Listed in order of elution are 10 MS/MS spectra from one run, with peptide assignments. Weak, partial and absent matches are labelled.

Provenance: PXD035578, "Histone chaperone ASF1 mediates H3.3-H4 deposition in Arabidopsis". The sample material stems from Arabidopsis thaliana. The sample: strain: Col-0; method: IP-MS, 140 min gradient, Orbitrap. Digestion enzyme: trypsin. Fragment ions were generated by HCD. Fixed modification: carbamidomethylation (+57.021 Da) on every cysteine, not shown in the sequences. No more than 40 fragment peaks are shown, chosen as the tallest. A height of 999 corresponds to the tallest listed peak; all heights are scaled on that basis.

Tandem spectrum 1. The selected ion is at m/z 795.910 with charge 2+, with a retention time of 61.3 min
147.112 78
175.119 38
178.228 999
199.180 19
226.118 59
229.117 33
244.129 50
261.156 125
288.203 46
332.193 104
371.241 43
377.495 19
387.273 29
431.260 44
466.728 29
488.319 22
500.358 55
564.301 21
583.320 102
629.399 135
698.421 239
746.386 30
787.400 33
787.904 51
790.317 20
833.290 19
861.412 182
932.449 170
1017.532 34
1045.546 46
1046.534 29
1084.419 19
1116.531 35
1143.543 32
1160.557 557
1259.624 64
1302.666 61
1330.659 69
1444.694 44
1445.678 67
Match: RLTPDYDALDVANK
Est. probability: 0.99
Also possible: n/a
Theoretical neutral mass: 1589.8049 Da
Share of listed intensity explained: 51%
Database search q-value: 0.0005
Measured neutral mass: 1589.805 Da
Order not shown by the fragments: R1-T3, P4-D5
Peak identities:
1160.557,b10
861.412,b7
932.449,b8
261.156,y2
332.193,y3
583.320,b5
147.112,y1
1330.659,b12
1259.624,b11
1302.666,a12
787.904,precursor-17^2 M+1
244.129,y2-17
1045.546,b9
431.260,y4
1444.694,b13
371.241,b3
1017.532,a9
787.400,precursor-17^2
229.117,internal LD
1143.543,b10-17
746.386,b6
466.728,b8^2

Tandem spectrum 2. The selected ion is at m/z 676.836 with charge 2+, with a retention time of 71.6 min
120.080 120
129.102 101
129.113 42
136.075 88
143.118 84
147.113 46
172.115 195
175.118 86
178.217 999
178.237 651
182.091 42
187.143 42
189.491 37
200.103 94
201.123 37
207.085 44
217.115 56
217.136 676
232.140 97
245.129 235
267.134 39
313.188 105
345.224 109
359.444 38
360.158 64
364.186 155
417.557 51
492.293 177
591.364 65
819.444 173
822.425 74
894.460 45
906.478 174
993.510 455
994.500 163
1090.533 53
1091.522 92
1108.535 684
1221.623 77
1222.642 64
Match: MLDSSNNVFLGR
Est. probability: 0.99
Also possible: n/a
Theoretical neutral mass: 1351.6554 Da
Share of listed intensity explained: 50%
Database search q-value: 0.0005
Measured neutral mass: 1351.657 Da
Order not shown by the fragments: none
Peak identities:
1108.535,y10
217.136,a2
993.510,y9
245.129,b2
492.293,y4
906.478,y8
819.444,y7
120.080,Imm-F
345.224,y3
232.140,y2
175.118,y1
1221.623,y11
591.364,y5
360.158,b3
1090.533,y10-18
129.113,Imm-R

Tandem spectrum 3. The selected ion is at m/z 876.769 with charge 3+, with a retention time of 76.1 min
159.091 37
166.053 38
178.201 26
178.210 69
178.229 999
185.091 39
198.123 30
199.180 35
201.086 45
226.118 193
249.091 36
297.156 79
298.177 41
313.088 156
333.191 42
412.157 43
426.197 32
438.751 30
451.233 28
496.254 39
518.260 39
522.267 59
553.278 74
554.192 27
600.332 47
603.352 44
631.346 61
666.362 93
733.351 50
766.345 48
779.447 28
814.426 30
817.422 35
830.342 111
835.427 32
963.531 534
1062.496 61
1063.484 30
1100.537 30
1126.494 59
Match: QAPGPARDYSQYYRTIEELQNK as its M+1 isotope
Est. probability: 0.55
Also possible: another sequence or form, 0.45
Measured neutral mass: 2627.285 Da (M+1 peak)
Peak identities:
297.156,b3
631.346,y5
522.267,b6
1063.484,b18^2
451.233,b5

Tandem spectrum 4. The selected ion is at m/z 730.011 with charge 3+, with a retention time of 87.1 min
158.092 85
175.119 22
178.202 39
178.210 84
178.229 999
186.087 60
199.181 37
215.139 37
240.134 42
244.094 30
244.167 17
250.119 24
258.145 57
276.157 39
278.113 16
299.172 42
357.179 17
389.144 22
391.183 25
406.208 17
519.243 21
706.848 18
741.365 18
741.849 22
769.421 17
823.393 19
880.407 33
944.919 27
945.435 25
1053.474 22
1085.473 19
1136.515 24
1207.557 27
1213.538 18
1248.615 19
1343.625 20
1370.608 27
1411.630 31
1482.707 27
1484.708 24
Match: NALENYAYNMRNTIQDEK as its M+1 isotope
Est. probability: 0.99
Also possible: n/a
Theoretical neutral mass: 2186.0062 Da
Share of listed intensity explained: 24%
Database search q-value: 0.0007
Measured neutral mass: 2187.011 Da (M+1 peak)
Order not shown by the fragments: N1-A2, A7-Y8, M10-I14, E17-K18
Peak identities:
158.092,a2
186.087,b2
258.145,y2-18
299.172,b3
276.157,y2
880.407,y14^2
944.919,y15^2
1482.707,y12
391.183,y3
741.849,y12^2
1053.474,b9
519.243,y4
1248.615,y10
823.393,y13^2
357.179,internal LEN

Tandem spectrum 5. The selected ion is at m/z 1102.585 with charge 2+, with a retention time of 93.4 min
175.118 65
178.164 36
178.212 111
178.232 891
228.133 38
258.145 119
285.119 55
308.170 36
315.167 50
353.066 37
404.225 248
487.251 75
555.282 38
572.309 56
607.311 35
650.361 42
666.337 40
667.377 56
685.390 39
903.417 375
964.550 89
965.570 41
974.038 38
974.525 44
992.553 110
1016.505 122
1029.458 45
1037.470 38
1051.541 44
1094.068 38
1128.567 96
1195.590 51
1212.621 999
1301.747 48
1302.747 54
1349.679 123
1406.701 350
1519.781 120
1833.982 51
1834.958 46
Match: SAVLNSLIGHPVLPTGEN[Deamidated]GATR
Est. probability: 0.95
Also possible: n/a
Theoretical neutral mass: 2203.1597 Da
Share of listed intensity explained: 66%
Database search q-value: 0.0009
Measured neutral mass: 2203.155 Da
Order not shown by the fragments: S1-V3, N5-S6, P11-V12, P14-N18, G19-T21
Peak identities:
1212.621,y12
903.417,y9
1406.701,y14
404.225,y4
1349.679,y13
1016.505,y10
1519.781,y15
258.145,b3
992.553,b10
175.118,y1
572.309,b6
667.377,b7-18
1302.747,b13 M+1
1833.982,y18
1195.590,y12-17
315.167,internal LNS
1301.747,b13
974.525,b10-18
666.337,y13-18^2
685.390,b7
555.282,b6-17
974.038,y19^2
1094.068,precursor-17^2
228.133,internal LN
308.170,internal IGH

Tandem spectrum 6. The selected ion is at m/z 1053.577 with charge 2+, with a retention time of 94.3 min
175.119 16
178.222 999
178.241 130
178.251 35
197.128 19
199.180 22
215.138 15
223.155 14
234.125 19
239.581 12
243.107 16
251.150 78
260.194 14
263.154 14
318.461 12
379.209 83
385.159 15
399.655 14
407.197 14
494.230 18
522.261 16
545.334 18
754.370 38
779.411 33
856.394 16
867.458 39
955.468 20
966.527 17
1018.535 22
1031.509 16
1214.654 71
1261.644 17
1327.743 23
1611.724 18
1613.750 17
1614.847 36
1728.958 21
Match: LHQLGTELPVTSDVAGEVLK
Est. probability: 0.90
Also possible: n/a
Theoretical neutral mass: 2105.1368 Da
Share of listed intensity explained: 20%
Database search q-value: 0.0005
Measured neutral mass: 2105.139 Da
Order not shown by the fragments: L1-H2, G5-E7, P9-V10, T11-A15, G16-V18, L19-K20
Peak identities:
379.209,b3
251.150,b2
1214.654,y12
1614.847,y16
779.411,b7
1327.743,y13
1018.535,y10
545.334,y5
223.155,a2
260.194,y2

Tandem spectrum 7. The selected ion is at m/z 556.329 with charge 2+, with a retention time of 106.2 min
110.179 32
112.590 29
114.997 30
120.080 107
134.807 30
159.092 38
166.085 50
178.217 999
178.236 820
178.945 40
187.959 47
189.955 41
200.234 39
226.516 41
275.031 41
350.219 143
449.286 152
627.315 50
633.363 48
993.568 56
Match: LVHVPSLTVF
Est. probability: 0.85
Also possible: another sequence or form, 0.15
Theoretical neutral mass: 1110.6437 Da
Share of listed intensity explained: 18%
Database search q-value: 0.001
Measured neutral mass: 1110.643 Da
Order not shown by the fragments: L1-H3, P5-S6, L7-V9
Peak identities:
449.286,b4
350.219,b3
120.080,Imm-F
166.085,y1
633.363,b6

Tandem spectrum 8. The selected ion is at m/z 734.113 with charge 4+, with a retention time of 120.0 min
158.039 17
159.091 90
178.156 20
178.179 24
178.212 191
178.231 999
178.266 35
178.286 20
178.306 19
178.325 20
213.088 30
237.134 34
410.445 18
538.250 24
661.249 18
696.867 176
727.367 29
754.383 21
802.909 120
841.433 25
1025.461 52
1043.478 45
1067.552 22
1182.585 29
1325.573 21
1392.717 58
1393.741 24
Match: VHFTEINDSWVPDPLDGFREGQFVK as its M+1 isotope
Est. probability: 0.90
Also possible: n/a
Theoretical neutral mass: 2931.4192 Da
Share of listed intensity explained: 33%
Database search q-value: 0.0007
Measured neutral mass: 2932.423 Da (M+1 peak)
Order not shown by the fragments: V1-H2, F3-I6, D8-S9, W10-V11, P14-L15, G17-K25
Peak identities:
696.867,y12^2
802.909,y14^2
159.091,Imm-W
1392.717,y12
1025.461,b9-18
1043.478,b9
237.134,b2
727.367,b6
1182.585,y10
841.433,b7
538.250,internal PDPLD
1067.552,y9
754.383,y13^2

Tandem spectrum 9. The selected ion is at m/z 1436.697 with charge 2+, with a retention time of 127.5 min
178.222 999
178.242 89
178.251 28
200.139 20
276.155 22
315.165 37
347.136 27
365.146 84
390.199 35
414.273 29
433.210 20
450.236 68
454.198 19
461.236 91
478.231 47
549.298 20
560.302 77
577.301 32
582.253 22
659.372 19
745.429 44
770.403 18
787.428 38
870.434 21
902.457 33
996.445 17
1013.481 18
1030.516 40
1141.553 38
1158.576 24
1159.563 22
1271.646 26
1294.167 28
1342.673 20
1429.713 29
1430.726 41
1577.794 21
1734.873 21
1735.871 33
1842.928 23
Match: YSNIVASICEGTFSALQQDQVVANEK as its M+1 isotope
Est. probability: 0.99
Also possible: n/a
Theoretical neutral mass: 2870.3756 Da
Share of listed intensity explained: 39%
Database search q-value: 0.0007
Measured neutral mass: 2871.379 Da (M+1 peak)
Order not shown by the fragments: Y1-N3, A6-E10, G11-F13, E25-K26
Peak identities:
461.236,y4
365.146,b3
560.302,y5
450.236,a4
478.231,b4
1430.726,y13 M+1
1030.516,y9
787.428,y7
1141.553,y10-17
315.165,internal SNI
390.199,y3
1735.871,y16 M+1
902.457,y8
577.301,b5
1429.713,y13
347.136,b3-18
1271.646,y11
1158.576,y10
276.155,y2
1734.873,y16
1342.673,y12
659.372,y6
1013.481,y9-17
770.403,y7-17

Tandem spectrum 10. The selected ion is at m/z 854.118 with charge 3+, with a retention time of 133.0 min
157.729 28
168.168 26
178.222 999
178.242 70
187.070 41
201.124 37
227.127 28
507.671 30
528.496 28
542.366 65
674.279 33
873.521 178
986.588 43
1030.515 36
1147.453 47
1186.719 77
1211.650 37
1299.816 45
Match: EDGEPVGYNDALITVLPSFPGIKK as its M+1 isotope
Est. probability: 0.45
Also possible: EDGEPVGYNDALISILPSFPGIKK as its M+1 isotope, 0.45
The evidence is split between these peptides.
Measured neutral mass: 2559.332 Da (M+1 peak)
Peak identities (best match):
873.521,y8
1186.719,y11
542.366,y5
1147.453,b11